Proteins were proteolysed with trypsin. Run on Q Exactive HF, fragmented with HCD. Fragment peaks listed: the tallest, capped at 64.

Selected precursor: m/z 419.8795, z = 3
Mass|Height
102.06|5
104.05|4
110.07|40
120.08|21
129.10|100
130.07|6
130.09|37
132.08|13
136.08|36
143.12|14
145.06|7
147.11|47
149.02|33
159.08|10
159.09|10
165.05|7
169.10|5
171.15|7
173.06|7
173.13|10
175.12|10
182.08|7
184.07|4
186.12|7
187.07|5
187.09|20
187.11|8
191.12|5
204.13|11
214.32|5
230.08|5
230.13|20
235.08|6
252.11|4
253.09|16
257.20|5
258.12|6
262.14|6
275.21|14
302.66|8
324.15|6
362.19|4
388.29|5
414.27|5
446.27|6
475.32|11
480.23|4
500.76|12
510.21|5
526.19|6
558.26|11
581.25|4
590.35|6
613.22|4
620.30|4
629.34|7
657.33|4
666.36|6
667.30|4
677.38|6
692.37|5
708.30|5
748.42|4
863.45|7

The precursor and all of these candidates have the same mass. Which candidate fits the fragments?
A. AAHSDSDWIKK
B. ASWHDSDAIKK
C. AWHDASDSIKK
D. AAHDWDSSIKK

Answer: C (AWHDASDSIKK). Matching the b and y ions to the spectrum gives 3 for A, 4 for B, 12 for C and 7 for D.

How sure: secure
Ions assigned:
| m/z | ion |
|---|---|
| 110.07 | imm H |
| 129.10 | y_1-H2O |
| 130.09 | y_1-NH3 |
| 147.11 | y_1 |
| 159.09 | imm W |
| 230.13 | a_2 |
| 257.20 | y_2-H2O |
| 258.12 | b_2 |
| 275.21 | y_2 |
| 388.29 | y_3 |
| 475.32 | y_4 |
| 500.76 | y_9²⁺ |
| 510.21 | b_4 |
| 581.25 | b_5 |
| 590.35 | y_5 |
| 677.38 | y_6 |
| 748.42 | y_7 |
| 863.45 | y_8 |